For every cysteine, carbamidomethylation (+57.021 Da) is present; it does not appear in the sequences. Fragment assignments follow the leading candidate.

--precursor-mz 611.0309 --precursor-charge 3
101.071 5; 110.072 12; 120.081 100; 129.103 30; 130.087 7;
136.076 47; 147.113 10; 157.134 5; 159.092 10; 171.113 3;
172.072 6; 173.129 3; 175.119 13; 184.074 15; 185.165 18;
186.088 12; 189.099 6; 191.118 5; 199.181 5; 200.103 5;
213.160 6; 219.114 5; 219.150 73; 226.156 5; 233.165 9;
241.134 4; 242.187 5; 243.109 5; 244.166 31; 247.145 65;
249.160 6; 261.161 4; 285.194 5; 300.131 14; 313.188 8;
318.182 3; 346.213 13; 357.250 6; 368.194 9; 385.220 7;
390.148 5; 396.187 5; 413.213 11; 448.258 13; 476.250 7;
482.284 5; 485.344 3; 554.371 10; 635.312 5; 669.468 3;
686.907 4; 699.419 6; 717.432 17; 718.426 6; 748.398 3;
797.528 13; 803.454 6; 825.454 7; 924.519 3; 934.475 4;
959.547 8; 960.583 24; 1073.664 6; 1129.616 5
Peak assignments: y1 = 147.113, y2 = 244.166, y3 = 357.250, y4 = 485.344, y6 = 669.468, y8 = 797.528, y9 = 960.583, y10 = 1073.664, y14 2+ = 686.907, b2 = 247.145, b3 = 346.213, y1-H2O = 129.103, y1-NH3 = 130.087, y2-H2O = 226.156, a2 = 219.150, internal IG = 171.113, internal GGG = 172.072, internal VI-CO = 185.165, internal GQ = 186.088, internal GAA = 200.103, internal VI = 213.160, internal LK = 242.187, internal GGQ = 243.109, internal GGGQ = 300.131, internal GAAL = 313.188, imm Q = 101.071, imm F = 120.081, imm Y = 136.076
Top candidate: VFVIGGGQIYGAALKLPK, 0.99
Mods: none
Calculated monoisotopic mass: 1830.0767 Da
Mass error: -3.2 ppm
Backbone bonds with an ion: 11 of 17
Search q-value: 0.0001
Protein match: Dihydrofolate reductase (NCU16651, U9W889)
Protein positions: 150-167
Order not fixed by the main ion series: V1-F2, G5-Q8, G11-A12, A13-L14

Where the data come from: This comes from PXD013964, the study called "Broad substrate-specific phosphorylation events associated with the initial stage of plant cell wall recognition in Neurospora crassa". Source species: Neurospora crassa. Experimental condition: strain: FGSC 2489; genotype: wild type; medium: Vogel's salts, pre-grown on 2% sucrose; treatment: D-xylose; dose: 2 mM; time: 2 minute. Digestion enzyme: trypsin. Instrument | Q Exactive.